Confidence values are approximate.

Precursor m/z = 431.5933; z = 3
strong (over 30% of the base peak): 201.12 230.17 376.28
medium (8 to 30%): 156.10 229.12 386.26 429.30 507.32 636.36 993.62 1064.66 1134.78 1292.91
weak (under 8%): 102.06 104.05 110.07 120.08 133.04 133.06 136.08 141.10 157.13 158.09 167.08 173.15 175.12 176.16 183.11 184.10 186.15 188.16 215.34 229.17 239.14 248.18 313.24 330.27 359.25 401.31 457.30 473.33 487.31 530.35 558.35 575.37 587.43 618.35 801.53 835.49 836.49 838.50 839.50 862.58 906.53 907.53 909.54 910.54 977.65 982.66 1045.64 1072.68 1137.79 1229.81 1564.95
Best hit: DIAK(tmt)EMK(tmt) [secure, 99%]
PTMs: a TMT 6/10/11-plex tag on K4 and a TMT 6/10/11-plex tag on K7; Monoisotopic mass: 1291.7576 Da; Intensity explained: 66%; Cleavages seen: 5 of 6; Organism: Homo sapiens; Observed mass: 1291.758 Da; Order taken from the database: D1-I2
Fragment ions: 102.06 -> immonium E | 104.05 -> immonium M | 201.12 -> a2 | 229.12 -> b2 | 230.17 -> cleaved tag | 359.25 -> y1-NH3 | 376.28 -> y1 | 401.31 -> int. AK(tmt)-CO | 429.30 -> int. AK(tmt) | 487.31 -> int. K(tmt)E | 507.32 -> y2 | 558.35 -> int. AK(tmt)E | 618.35 -> y3-H2O | 636.36 -> y3 | 993.62 -> y4 | 1064.66 -> y5

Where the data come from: Sample source (organism): Homo sapiens. Enzyme used for proteolysis: trypsin. These spectra were measured on Q Exactive HF-X. Fragment m/z values are singly charged equivalents where a charge could be assigned, and as recorded otherwise.